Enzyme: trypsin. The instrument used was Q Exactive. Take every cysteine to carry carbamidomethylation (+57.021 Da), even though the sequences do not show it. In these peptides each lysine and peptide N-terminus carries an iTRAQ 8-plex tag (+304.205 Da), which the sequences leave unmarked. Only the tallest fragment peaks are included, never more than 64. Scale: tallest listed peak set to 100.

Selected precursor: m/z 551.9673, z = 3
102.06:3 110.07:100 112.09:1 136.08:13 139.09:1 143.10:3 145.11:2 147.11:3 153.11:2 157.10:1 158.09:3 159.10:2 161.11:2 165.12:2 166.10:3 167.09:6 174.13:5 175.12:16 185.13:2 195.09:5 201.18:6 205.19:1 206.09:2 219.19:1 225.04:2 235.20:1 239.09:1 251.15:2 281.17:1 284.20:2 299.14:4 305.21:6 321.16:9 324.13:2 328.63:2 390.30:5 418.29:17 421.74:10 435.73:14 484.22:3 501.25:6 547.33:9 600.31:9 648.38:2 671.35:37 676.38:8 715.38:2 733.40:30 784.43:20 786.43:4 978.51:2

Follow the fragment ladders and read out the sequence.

With a charge of 3+, the precursor at m/z 551.9673 amounts to 1652.880 Da as a neutral molecule.

y series (read from the C-terminus; start 19.018, water plus a proton):
y1 175.12: +156.10 = R
y3 501.25: +326.13 = a mass that would fit Y + Y
y4 600.31: +99.06 = V
y5 671.35: +71.04 = A
y6 784.43: +113.08 = L/I
y8 978.51: +194.08 = a gap that fits G + H (order open)
Going from the last y ion to the whole peptide (MH+): 675.38 = an unresolved gap

With a proton (1.007) as the starting point, the b ladder from the N-terminus reads:
b1 418.29: +417.28 = L/I with the terminal +304.21
b2 547.33: +129.04 = E
b3 676.38: +129.05 = E
b4 733.40: +57.02 = G

Given the precursor mass, the b ion at 733.40 and the y ion at 784.43 break bonds that are 137.06 apart: H

Together the steps give LEEGHLAV{326.13}R, with each open stretch written as its mass. Mass does not tell L from I, so L stands for either.

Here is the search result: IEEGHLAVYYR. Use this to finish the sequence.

Gap 326.13 -> YY (326.127)
Its calculated mass is 1652.883 Da, and the precursor gives 1652.880.

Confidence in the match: 99%
Interpreted peaks: 110.07: immonium H | 671.35: y5 | 733.40: b4 | 784.43: y6 | 418.29: b1 | 175.12: y1 | 435.73: b5++ | 136.08: immonium Y | 547.33: b2 | 600.31: y4 | 321.16: y2-NH3 | 676.38: b3 | 167.09: GH-CO internal | 305.21: cleaved tag | 501.25: y3 | 195.09: GH internal | 390.30: a1 | 158.09: y1-NH3 | 484.22: y3-NH3 | 102.06: immonium E | 648.38: a3 | 978.51: y8 | 324.13: EGH internal | 251.15: HL internal | 284.20: LAV internal | 185.13: LA internal | 112.09: immonium R-NH3